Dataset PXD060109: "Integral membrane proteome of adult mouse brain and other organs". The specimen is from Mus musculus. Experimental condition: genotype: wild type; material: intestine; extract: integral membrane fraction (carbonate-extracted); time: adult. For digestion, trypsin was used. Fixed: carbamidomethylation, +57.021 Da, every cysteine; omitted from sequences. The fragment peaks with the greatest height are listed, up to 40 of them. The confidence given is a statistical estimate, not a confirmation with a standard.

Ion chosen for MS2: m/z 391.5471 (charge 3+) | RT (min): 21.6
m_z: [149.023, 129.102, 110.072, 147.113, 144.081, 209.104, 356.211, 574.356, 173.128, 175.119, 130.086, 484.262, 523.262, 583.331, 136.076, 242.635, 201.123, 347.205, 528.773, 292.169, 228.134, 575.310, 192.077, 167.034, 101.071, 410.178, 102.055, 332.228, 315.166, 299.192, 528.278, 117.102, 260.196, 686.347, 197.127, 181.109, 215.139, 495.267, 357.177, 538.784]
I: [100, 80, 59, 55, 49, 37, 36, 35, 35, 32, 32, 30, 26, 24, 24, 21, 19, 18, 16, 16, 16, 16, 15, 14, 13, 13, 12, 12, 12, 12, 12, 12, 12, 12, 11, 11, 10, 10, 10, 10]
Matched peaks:
ion	m/z
y1	147.113
y3	332.228
y5	575.310
b2	228.134
b3	357.177
y1-H2O	129.102
y1-NH3	130.086
y6-NH3	686.347
y9-H2O^2+	528.278
y9-NH3^2+	528.773
Imm-Q	101.071
Imm-E	102.055
Top hit: VQELQNEGKK
Est. probability: 99%
Mods: none | Chemical formula: C49H85N15O18 | Share of listed intensity explained: 29% | Backbone bonds with an ion: 5 of 9 | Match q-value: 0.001 | Measured neutral mass: 1171.619 Da